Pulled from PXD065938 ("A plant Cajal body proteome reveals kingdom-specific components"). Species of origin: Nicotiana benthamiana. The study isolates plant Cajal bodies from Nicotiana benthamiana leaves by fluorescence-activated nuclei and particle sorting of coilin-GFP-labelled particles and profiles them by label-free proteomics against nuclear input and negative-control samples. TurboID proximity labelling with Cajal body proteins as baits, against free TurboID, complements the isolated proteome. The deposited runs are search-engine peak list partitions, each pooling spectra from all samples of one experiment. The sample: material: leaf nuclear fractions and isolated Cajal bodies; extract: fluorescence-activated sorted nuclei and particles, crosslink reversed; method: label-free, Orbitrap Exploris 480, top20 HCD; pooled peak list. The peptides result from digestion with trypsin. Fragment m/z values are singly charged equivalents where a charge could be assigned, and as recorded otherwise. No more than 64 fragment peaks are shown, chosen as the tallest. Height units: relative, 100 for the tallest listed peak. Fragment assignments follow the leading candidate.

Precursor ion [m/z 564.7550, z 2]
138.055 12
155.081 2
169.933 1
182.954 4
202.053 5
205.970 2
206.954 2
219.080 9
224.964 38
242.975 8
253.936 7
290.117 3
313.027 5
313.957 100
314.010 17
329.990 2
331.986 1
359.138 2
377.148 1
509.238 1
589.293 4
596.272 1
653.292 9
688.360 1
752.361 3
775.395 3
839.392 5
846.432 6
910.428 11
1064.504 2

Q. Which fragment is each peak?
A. 509.238 y5 | 596.272 y6 | 653.292 y7 | 752.361 y8 | 839.392 y9 | 910.428 y10 | 219.080 b2 | 290.117 b3 | 377.148 b4 | 589.293 y7-CH4SO | 688.360 y8-CH4SO | 775.395 y9-CH4SO | 846.432 y10-CH4SO | 155.081 b2-CH4SO | 359.138 b4-H2O

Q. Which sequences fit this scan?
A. AM[+15.9949]ASVGSGGTM[+15.9949]K - 99%

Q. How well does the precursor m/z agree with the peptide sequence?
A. We calculate m/z 564.7548, so the error is +0.3 ppm.

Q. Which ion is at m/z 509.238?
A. It is y5 at m/z 509.238: the last 5 residues (GGTMK), charge 1+.

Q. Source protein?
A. SNW/SKI-interacting protein-like (LOC104225855, A0A1U7WN00, Nicotiana sylvestris), residues 557 to 568; the same sequence is also encoded elsewhere (other genes: 3).

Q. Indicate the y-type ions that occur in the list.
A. y5, y6, y7, y8, y9 and y10.